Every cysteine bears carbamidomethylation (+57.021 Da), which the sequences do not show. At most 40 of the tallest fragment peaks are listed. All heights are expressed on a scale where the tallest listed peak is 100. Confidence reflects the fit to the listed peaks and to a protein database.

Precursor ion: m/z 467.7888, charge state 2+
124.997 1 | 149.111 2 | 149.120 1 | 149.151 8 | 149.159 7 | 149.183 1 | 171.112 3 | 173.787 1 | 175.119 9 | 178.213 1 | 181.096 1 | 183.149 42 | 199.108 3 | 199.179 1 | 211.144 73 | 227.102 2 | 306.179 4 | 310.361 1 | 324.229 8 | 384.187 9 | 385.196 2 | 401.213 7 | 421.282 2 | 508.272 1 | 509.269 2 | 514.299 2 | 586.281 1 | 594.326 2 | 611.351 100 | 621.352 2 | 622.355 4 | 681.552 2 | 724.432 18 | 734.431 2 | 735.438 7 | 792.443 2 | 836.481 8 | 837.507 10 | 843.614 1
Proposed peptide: PLIPIPER - confident
Chemical formula: C44H75N11O11; Share of listed intensity explained: 79%; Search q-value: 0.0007; Protein: Contactin-1 (CNTN1, Q12860); Protein's organism: Homo sapiens; Precursor neutral mass: 933.563 Da; Residues whose order the peaks leave open: P1-L2, P6-E7
Explained peaks: y1 175.119 | y3 401.213 | y4 514.299 | y5 611.351 | y5(2+) 306.179 | y6 724.432 | b2 211.144 | b3 324.229 | b4 421.282 | y3-NH3 384.187 | y5-NH3 594.326 | a2 183.149 | int(PE-CO) 199.108 | int(PE) 227.102

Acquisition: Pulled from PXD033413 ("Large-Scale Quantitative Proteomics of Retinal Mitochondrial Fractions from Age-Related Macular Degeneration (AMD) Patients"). Sampled organism(s): Homo sapiens. The sample: material: retinal pigment epithelium, organelle-enriched fraction; clinical group: no AMD (Minnesota Grading System stage 1). For digestion, trypsin was used. Measured on Orbitrap Fusion Lumos.